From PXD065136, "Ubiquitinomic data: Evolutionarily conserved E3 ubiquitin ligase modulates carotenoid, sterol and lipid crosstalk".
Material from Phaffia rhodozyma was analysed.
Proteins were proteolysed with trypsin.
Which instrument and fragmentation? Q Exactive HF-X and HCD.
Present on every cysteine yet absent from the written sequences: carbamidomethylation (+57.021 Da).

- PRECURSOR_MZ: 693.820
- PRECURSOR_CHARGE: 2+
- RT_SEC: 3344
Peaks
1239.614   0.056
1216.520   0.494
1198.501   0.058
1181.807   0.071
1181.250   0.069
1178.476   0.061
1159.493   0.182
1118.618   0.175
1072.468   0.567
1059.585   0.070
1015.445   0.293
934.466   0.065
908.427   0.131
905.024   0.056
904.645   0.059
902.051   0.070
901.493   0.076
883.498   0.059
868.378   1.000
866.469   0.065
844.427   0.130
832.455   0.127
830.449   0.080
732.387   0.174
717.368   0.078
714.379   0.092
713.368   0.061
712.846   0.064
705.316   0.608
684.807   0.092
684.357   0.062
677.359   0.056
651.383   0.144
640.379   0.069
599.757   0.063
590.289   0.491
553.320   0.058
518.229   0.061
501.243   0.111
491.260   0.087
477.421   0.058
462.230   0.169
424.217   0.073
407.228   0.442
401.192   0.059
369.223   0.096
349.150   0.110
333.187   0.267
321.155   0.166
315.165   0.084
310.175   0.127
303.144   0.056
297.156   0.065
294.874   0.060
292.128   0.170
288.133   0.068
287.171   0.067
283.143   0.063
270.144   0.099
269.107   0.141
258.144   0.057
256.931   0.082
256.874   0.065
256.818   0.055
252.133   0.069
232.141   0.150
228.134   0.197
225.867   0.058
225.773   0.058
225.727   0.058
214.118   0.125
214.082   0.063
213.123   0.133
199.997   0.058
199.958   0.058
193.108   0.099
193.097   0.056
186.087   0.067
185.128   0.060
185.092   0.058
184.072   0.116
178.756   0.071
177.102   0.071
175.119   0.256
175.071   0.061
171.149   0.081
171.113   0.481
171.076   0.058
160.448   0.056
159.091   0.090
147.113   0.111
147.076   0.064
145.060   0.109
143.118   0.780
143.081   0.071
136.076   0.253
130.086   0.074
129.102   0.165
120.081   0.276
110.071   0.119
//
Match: GLGSGFYDQETGR
How sure: high, 99%
Mods: none | Chemical formula: C59H87N17O22 | Matched intensity: 54% | Backbone bonds with an ion: 11 of 12 | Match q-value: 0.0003 | Protein: Predicted RNA-binding protein, contains KH domains (A0A0F7SUE3) | Position in protein: 245-257 | Order not shown by the fragments: G1-L2
Explained peaks: 120.081 is imm(F); 136.076 is imm(Y); 143.118 is a2; 145.060 is GS internal; 171.113 is b2; 175.119 is y1; 228.134 is b3; 232.141 is y2; 258.144 is LGS internal; 287.171 is a4; 292.128 is SGF internal; 297.156 is b4-H2O; 315.165 is b4; 333.187 is y3; 349.150 is GSGF internal; 462.230 is y4; 501.243 is b6-H2O; 590.289 is y5; 599.757 is y11-H2O++; 684.807 is p-H2O++; 705.316 is y6; 868.378 is y7; 1015.445 is y8; 1072.468 is y9; 1159.493 is y10; 1198.501 is y11-H2O; 1216.520 is y11